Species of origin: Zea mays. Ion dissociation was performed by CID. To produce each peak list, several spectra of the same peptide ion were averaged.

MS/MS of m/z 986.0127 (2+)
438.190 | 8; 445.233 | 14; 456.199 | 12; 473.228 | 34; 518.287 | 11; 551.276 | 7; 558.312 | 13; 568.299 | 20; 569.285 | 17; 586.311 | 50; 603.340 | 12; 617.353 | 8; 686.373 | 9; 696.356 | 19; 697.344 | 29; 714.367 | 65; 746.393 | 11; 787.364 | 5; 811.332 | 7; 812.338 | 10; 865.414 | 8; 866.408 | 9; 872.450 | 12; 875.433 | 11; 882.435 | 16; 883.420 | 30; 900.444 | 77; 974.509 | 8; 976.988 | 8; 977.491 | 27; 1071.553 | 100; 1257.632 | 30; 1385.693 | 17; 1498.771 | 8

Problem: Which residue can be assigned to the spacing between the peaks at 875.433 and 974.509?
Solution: Observed 99.076, residue mass 99.068, matched to valine (V).

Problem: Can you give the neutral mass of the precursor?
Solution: 1970.011 Da, calculated as (m/z − 1.00728) × 2.

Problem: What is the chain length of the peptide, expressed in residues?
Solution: Number of residues: 17.

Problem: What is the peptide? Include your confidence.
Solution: TGSNLLQWPVEEVETLR
Match confidence: very strong, 99%

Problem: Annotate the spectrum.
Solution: y9 at 1071.553 | b8 at 900.444 | b7 at 714.367 | b6 at 586.311 | b5 at 473.228 | y10 at 1257.632 | b8-NH3 at 883.420 | b7-NH3 at 697.344 | prec-NH3^2 at 977.491 | b6-H2O at 568.299 | b7-H2O at 696.356 | y11 at 1385.693 | b6-NH3 at 569.285 | b8-H2O at 882.435 | a5 at 445.233 | a6 at 558.312 | a8 at 872.450 | b5-NH3 at 456.199 | y6 at 746.393 | y7 at 875.433 | y4 at 518.287 | a7 at 686.373 | y12 at 1498.771 | prec-H2O^2 at 976.988 | y5 at 617.353 | y8 at 974.509

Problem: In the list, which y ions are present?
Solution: y4, y5, y6, y7, y8, y9, y10, y11 and y12.

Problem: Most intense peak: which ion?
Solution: Peak m/z 1071.553 -> y9: the last 9 residues (PVEEVETLR), charge 1+.

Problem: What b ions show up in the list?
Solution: b5, b6, b7 and b8.

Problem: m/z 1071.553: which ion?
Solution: At m/z 1071.553 the ion is y9, which denotes the last 9 residues (PVEEVETLR), charge 1+.